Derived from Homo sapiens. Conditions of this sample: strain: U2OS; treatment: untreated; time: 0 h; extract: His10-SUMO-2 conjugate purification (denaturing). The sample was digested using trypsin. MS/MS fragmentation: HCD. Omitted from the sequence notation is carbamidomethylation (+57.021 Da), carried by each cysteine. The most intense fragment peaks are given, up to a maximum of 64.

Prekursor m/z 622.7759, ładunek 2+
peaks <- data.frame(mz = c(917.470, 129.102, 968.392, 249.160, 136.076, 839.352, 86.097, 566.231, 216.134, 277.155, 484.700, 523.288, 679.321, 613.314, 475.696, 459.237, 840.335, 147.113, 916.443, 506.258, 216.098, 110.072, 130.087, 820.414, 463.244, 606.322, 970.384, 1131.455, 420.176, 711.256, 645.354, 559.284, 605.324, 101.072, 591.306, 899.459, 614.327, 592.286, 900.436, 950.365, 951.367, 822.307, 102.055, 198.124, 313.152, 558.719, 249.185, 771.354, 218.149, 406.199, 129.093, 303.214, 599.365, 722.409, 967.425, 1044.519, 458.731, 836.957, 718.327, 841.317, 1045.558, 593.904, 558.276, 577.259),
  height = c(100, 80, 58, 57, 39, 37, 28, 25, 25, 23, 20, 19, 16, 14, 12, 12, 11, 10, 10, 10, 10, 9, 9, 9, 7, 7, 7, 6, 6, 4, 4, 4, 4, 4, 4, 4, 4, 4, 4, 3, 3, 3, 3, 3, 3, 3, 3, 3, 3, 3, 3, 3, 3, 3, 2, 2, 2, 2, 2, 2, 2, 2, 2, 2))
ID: LYECSECRK
Posterior probability: 0.99
Could also be: none found
Molecular formula: C50H81N15O18S2
Theoretical neutral mass: 1243.5325 Da
Mass error: +3.8 ppm
Explained intensity: 57%
Bond coverage: 8 of 8
Species: Homo sapiens
Order not fixed by the main ion series: none
Ion assignments: y1-H2O (129.102), y7 (968.392), a2 (249.160), imm(Y) (136.076), y6 (839.352), imm(L/I) (86.097), b4 (566.231), b2 (277.155), y7^2 (484.700), y5 (679.321), y7-H2O^2 (475.696), y1 (147.113), y1-NH3 (130.087), y3 (463.244), y8 (1131.455), y6^2 (420.176), y4 (592.286), y7-NH3 (951.367), imm(E) (102.055), b3 (406.199), y2 (303.214)